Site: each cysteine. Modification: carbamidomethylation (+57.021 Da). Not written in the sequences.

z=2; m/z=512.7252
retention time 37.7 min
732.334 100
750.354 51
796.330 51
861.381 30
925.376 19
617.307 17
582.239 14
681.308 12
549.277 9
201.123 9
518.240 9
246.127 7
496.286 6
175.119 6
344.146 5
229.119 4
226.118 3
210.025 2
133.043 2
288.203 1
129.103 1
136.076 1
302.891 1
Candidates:
* VEDVMM(ox)ER, probability 55%
* VEDVM(ox)MER, probability 40%
The fragments leave the site open.
Protein match: Laminin subunit beta-1 (LAMB1, P07942) | Residues: 1356-1363
Fragment matches (top candidate): 732.334 = y6-CH4SO; 796.330 = y6; 861.381 = y7-CH4SO; 925.376 = y7; 617.307 = y5-CH4SO; 582.239 = y4; 681.308 = y5; 201.123 = a2; 518.240 = y4-CH4SO; 175.119 = y1; 344.146 = b3; 229.119 = b2

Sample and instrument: The sample material stems from Homo sapiens. The study asks whether the tumor extracellular matrix directly educates tumor-associated macrophage phenotypes in ovarian cancer omental metastasis. Patient metastatic tissues were decellularized, and their ECM composition was profiled by ECM-focused proteomics; these profiles were grouped into ECM composition groups and related to disease score and immune cell counts. Monocytes were then cultured on the decellularized tissues. Experimental condition: clinical group: ovarian cancer metastasis; extract: ECM enrichment, urea solubilization, trypsin digest. The protein sample was treated with trypsin for digestion. Acquired on Q Exactive.